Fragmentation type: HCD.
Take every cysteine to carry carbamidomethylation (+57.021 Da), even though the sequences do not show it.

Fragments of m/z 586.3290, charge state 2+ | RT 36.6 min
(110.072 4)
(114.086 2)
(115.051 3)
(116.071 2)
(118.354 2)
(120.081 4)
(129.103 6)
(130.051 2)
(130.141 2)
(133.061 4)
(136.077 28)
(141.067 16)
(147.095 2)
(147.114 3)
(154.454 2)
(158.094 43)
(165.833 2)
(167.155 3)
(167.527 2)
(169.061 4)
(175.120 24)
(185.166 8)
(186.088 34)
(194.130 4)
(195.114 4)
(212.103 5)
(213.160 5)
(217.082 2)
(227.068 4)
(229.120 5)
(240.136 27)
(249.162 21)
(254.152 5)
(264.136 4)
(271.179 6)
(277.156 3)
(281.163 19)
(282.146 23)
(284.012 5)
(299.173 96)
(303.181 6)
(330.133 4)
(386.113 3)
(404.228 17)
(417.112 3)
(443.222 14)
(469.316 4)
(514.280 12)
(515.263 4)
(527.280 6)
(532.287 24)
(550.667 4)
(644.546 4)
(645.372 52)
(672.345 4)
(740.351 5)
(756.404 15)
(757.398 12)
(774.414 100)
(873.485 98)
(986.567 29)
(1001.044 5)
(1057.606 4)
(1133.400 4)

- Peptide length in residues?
  It has 10 residues.

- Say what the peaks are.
  175.120 is y1 +R, 303.181 is y2 +Q, 404.228 is y3 +T, 532.287 is y4 +Q, 645.372 is y5 +L, 774.414 is y6 +E, 873.485 is y7 +V, 986.567 is y8 +L, 1057.606 is y9 +A, 186.088 is b2 +NA, 299.173 is b3 +L, 527.280 is b5 +VE, 514.280 is y4-H2O, 515.263 is y4-NH3, 756.404 is y6-H2O, 169.061 is b2-NH3, 281.163 is b3-H2O, 282.146 is b3-NH3, 158.094 is a2, 271.179 is a3, 185.166 is int LV-CO, 213.160 is int LV, 229.120 is int VE

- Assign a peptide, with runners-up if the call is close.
  NALVELQTQR (almost certain, 99%)

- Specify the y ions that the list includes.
  y1, y2, y3, y4, y5, y6, y7, y8 and y9.

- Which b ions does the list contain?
  b2, b3 and b5.

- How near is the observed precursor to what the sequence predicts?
  The theoretical value, m/z 586.3251, yields a relative error of +6.6 ppm.